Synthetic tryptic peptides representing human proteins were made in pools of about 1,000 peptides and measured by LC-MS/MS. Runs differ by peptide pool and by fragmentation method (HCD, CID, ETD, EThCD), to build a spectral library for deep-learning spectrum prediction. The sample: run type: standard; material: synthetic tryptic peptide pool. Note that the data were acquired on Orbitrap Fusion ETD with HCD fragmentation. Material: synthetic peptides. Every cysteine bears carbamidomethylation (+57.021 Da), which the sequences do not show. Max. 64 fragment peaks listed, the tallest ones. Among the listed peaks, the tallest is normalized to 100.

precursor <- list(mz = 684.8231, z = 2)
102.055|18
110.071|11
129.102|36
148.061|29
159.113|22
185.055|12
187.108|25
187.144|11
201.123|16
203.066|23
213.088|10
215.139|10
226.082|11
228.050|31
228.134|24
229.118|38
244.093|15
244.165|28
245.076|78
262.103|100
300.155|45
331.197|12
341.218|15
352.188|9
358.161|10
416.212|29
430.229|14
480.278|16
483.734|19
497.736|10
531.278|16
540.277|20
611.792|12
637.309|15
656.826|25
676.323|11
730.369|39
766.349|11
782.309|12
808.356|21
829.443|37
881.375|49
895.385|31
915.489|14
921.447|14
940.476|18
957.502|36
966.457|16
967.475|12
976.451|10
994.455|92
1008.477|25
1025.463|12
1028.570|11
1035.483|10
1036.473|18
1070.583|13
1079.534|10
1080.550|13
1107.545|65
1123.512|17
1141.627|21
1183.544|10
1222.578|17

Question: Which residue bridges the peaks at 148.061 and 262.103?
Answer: Measured gap 114.042 versus residue mass 114.043: a match to asparagine (N).

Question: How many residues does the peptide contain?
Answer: The peptide is 13 residues long.

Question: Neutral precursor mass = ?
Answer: The m/z less the proton mass (1.00728), all multiplied by 2, is 1367.632 Da.

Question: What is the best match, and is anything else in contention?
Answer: VSGGQAHEDLLNE, 0.99

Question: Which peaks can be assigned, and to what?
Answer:
102.055	E immonium
110.071	H immonium
148.061	y1
159.113	a2
187.108	b2
244.093	y2-H2O
245.076	y2-NH3
262.103	y2
341.218	LLN internal
358.161	y3-NH3
497.736	b10²⁺
637.309	b7
766.349	b8
881.375	b9
966.457	a10
967.475	a10+i
976.451	b10-H2O
994.455	b10
1107.545	b11

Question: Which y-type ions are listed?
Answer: y1 and y2.